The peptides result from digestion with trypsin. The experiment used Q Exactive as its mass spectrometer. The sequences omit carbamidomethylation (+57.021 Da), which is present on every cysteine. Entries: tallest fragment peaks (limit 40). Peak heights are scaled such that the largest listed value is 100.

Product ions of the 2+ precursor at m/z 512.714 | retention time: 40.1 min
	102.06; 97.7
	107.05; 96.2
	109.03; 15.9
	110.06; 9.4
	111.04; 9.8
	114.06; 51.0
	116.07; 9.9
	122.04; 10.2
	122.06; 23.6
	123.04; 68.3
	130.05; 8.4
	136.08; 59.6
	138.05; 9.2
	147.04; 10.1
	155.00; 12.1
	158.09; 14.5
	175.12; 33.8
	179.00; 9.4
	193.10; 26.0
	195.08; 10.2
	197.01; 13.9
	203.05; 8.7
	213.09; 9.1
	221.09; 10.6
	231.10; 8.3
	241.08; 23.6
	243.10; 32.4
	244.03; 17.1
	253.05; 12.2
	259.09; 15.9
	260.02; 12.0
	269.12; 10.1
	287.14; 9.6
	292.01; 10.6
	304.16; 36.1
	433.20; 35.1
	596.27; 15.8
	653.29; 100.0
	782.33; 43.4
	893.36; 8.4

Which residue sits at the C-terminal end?
That is arginine (R).

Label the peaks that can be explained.
175.12 y1 +R | 304.16 y2 +E | 433.20 y3 +E | 596.27 y4 +Y | 653.29 y5 +G | 782.33 y6 +E | 114.06 b1 +(ac)-A | 243.10 b2 +E | 158.09 y1-NH3 | 287.14 y2-NH3 | 893.36 y7-H2O | 193.10 int GY-CO | 221.09 int GY | 231.10 int EE-CO | 241.08 int EE-H2O | 259.09 int EE | 102.06 imm. E | 136.08 imm. Y

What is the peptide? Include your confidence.
- (ac)-AEEGYEER [0.99]

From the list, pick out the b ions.
b1 and b2.

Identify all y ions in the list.
y1, y2, y3, y4, y5 and y6.